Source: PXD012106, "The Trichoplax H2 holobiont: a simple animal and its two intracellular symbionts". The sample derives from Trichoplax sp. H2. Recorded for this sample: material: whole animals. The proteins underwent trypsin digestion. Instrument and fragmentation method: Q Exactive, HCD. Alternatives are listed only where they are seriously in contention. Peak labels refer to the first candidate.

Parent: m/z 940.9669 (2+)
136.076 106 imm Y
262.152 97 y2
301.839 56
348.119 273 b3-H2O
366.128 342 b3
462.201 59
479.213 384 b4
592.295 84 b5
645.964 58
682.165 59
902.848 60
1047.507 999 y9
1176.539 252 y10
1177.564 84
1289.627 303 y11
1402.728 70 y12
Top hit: DSYLILEPLPAEYDSR [good, 90%]
PTMs: none | Chemical formula: C85H129N19O29 | Precursor error: -0.6 ppm | Backbone bonds with an ion: 6 of 15 | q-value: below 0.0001 | Source protein: AAA+ ATPase domain-containing protein (TRIADDRAFT_49668, B3RLD8)